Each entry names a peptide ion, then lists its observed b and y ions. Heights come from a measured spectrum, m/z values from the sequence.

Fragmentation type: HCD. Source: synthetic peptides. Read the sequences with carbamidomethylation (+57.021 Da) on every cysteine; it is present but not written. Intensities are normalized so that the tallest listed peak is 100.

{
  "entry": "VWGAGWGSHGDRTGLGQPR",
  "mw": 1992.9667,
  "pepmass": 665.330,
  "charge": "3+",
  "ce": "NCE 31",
  "data": [[175.119,2,"y1"],[272.172,6,"y2"],[286.155,12,"b2"],[343.176,8,"b3"],[414.214,1,"b4"],[442.757,3,"y8^2+"],[457.252,1,"y4"],[471.235,1,"b5"],[528.781,3,"y10^2+"],[597.310,3,"y11^2+"],[640.826,3,"y12^2+"],[657.314,2,"b6"],[669.337,20,"y13^2+"],[762.377,8,"y14^2+"],[769.368,29,"b15^2+"],[790.887,27,"y15^2+"],[826.406,12,"y16^2+"],[854.917,100,"y17^2+"],[884.506,2,"y8"],[910.435,5,"b18^2+"],[947.956,9,"y18^2+"]]
}

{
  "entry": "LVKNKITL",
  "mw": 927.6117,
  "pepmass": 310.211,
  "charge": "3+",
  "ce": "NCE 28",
  "data": [[132.102,100,"y1"],[213.160,26,"b2"],[233.150,79,"y2"],[292.200,5,"b5^2+"],[348.742,5,"b6^2+"],[358.737,91,"y6^2+"],[399.266,19,"b7^2+"],[408.271,65,"y7^2+"],[455.298,15,"b4"],[474.329,21,"y4"],[583.393,40,"b5"],[588.372,72,"y5"],[716.466,55,"y6"]]
}

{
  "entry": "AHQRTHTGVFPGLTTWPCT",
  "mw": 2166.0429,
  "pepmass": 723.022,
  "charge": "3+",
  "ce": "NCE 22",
  "data": [[280.096,5,"y2"],[377.149,95,"y3"],[494.757,1,"b9^2+"],[563.228,4,"y4"],[568.291,7,"b10^2+"],[701.871,9,"b13^2+"],[752.394,6,"b14^2+"],[802.918,18,"b15^2+"],[895.958,100,"b16^2+"],[1024.500,5,"b18^2+"],[1135.576,2,"b10"]]
}

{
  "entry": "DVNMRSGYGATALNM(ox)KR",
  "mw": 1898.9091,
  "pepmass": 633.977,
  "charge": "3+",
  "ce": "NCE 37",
  "data": [[175.119,100,"y1"],[215.103,31,"b2"],[303.214,10,"y2"],[329.146,10,"b3"],[339.192,14,"y5^2+"],[374.710,11,"y6^2+"],[425.234,7,"y7^2+"],[450.249,10,"y3"],[564.292,32,"y4"],[616.287,13,"b5"],[677.376,26,"y5"],[748.413,22,"y6"],[760.341,16,"b7"],[843.414,14,"y15^2+"],[849.461,14,"y7"],[923.404,9,"b8"],[980.425,30,"b9"],[1051.463,21,"b10"]]
}

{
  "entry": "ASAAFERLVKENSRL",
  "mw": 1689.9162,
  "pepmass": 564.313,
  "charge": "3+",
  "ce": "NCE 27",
  "data": [[132.102,2,"y1"],[159.076,25,"b2"],[230.114,12,"b3"],[301.151,9,"b4"],[367.185,4,"b7^2+"],[373.711,12,"y6^2+"],[375.235,2,"y3"],[423.246,2,"y7^2+"],[423.727,3,"b8^2+"],[448.219,1,"b5"],[473.261,1,"b9^2+"],[489.278,9,"y4"],[537.309,1,"b10^2+"],[557.838,13,"y9^2+"],[577.262,1,"b6"],[601.830,5,"b11^2+"],[618.321,21,"y5"],[622.359,20,"y10^2+"],[695.894,63,"y11^2+"],[731.412,78,"y12^2+"],[733.363,2,"b7"],[746.416,19,"y6"],[766.931,100,"y13^2+"],[810.447,38,"y14^2+"],[845.484,2,"y7"],[846.447,7,"b8"],[945.515,10,"b9"],[958.568,1,"y8"],[1073.610,1,"b10"]]
}

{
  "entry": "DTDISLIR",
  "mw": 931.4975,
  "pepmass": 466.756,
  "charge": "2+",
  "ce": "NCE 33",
  "data": [[175.119,18,"y1"],[217.082,23,"b2"],[288.203,7,"y2"],[332.109,22,"b3"],[401.287,14,"y3"],[445.193,1,"b4"],[488.319,100,"y4"],[532.225,1,"b5"],[601.403,53,"y5"],[716.430,91,"y6"],[817.478,1,"y7"]]
}